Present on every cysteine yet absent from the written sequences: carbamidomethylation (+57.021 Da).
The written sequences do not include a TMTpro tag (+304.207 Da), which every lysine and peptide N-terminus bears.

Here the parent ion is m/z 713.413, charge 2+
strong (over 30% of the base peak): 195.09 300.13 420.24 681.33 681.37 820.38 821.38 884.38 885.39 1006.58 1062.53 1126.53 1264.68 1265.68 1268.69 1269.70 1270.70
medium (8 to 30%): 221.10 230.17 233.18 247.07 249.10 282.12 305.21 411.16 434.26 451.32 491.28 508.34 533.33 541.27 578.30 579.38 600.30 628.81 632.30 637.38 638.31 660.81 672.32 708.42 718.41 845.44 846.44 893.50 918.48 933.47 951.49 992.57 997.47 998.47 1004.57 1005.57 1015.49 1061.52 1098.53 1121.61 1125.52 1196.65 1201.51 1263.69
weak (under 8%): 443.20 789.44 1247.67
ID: EVGQAEGK (prob. 90%)
PTMs: only the fixed ones
Chemical formula: C49[13C]14H106N12[15N]4O20
Backbone bonds with an ion: 6 of 7
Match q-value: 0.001
Protein match: Endoplasmic reticulum membrane adapter protein XK (Xk, Q9QXY7)
Location: 121-128
Species: Mus musculus
Precursor neutral mass: 1424.811 Da
What each peak is: 451.32 [y1], 508.34 [y2], 637.38 [y3], 708.42 [y4], 893.50 [y6], 992.57 [y7], 434.26 [b1], 533.33 [b2], 718.41 [b4], 789.44 [b5], 918.48 [b6], 305.21 [intact tag]

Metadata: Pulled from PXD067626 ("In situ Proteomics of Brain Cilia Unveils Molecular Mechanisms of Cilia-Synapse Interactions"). Origin (species): Mus musculus. Recorded for this sample: extract: streptavidin-enriched biotinylated proteins; fraction: fraction 3. The digesting enzyme was trypsin. Ion dissociation was performed by HCD.